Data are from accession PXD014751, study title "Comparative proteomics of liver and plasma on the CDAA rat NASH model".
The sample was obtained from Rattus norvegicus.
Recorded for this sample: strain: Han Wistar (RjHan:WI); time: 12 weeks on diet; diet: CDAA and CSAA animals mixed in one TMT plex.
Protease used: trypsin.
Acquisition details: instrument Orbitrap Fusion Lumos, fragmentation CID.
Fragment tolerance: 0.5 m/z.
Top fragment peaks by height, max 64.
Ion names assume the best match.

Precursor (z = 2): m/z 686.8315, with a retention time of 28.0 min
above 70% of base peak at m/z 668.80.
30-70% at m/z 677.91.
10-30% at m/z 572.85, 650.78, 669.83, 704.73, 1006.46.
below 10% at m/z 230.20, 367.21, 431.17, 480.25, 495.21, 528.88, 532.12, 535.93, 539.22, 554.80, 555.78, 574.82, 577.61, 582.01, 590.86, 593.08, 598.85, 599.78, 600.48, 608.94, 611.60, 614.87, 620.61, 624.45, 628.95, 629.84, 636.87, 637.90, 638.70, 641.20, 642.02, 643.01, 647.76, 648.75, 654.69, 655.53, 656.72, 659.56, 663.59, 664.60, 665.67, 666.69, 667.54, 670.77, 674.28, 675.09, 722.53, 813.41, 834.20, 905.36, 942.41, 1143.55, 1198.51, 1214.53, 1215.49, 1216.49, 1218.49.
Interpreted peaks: y3 +QQR (431.17) | y6 +C(+57.02)NE (834.20) | y7 +A (905.36) | y8 +T (1006.46) | b1 +(+229.16)-H (367.21) | b3 +TA (539.22) | b5 +C(+57.02)N (813.41) | b6 +E (942.41) | b8 +QQ (1198.51) | p-H2O++ (677.91)
Proposed peptide: (+229.16)-HTAC(+57.02)NEQQR (prob. 0.99)
Molecular formula: C51[13C]4H90N19[15N]O19S
Calculated mass: 1371.6516 Da
Error: -2.3 ppm
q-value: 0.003
Measured neutral mass: 1371.648 Da